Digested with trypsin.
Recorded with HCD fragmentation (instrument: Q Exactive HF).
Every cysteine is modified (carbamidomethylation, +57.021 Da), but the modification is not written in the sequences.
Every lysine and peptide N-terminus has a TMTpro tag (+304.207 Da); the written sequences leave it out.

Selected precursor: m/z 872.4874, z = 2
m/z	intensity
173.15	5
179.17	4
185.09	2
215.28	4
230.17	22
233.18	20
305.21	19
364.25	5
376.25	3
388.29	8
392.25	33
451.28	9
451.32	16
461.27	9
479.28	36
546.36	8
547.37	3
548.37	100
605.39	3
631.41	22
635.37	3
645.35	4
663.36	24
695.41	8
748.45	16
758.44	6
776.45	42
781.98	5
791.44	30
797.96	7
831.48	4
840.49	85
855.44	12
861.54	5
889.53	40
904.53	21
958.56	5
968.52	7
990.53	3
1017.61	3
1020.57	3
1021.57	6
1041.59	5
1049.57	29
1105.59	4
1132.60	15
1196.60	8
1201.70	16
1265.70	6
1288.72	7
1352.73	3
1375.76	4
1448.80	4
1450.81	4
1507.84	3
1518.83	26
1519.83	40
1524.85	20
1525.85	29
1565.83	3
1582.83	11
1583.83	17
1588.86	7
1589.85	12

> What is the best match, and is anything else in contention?
- SSPSIICM[Oxidation]PK: near certain, 99%

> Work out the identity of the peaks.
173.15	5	unassigned
179.17	4	unassigned
185.09	2	internal SP
215.28	4	unassigned
230.17	22	unassigned
233.18	20	unassigned
305.21	19	whole tag
364.25	5	a1
376.25	3	unassigned
388.29	8	unassigned
392.25	33	b1
451.28	9	a2
451.32	16	y1
461.27	9	b2-H2O
479.28	36	b2
546.36	8	unassigned
547.37	3	unassigned
548.37	100	y2
605.39	3	unassigned
631.41	22	y3-CH4SO
635.37	3	a4
645.35	4	b4-H2O
663.36	24	b4
695.41	8	y3
748.45	16	a5
758.44	6	b5-H2O
776.45	42	b5
781.98	5	unassigned
791.44	30	y4-CH4SO
797.96	7	unassigned
831.48	4	unassigned
840.49	85	prec-CH4SO 2+
855.44	12	y4
861.54	5	a6
889.53	40	b6
904.53	21	y5-CH4SO
958.56	5	unassigned
968.52	7	y5
990.53	3	unassigned
1017.61	3	y6-CH4SO
1020.57	3	unassigned
1021.57	6	a7
1041.59	5	unassigned
1049.57	29	b7
1105.59	4	unassigned
1132.60	15	b8-CH4SO
1196.60	8	b8
1201.70	16	y8-CH4SO
1265.70	6	y8
1288.72	7	y9-CH4SO
1352.73	3	y9
1375.76	4	unassigned
1448.80	4	unassigned
1450.81	4	unassigned
1507.84	3	unassigned
1518.83	26	unassigned
1519.83	40	unassigned
1524.85	20	unassigned
1525.85	29	unassigned
1565.83	3	unassigned
1582.83	11	unassigned
1583.83	17	unassigned
1588.86	7	unassigned
1589.85	12	unassigned

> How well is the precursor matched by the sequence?
The calculated m/z comes out at 872.4851, for an error of +2.7 ppm.

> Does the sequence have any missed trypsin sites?
None were missed.

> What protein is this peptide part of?
CCR4-NOT transcription complex subunit 2 (CNOT2, Q9NZN8), residues 169 to 178.

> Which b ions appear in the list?
b1, b2, b4, b5, b6, b7 and b8.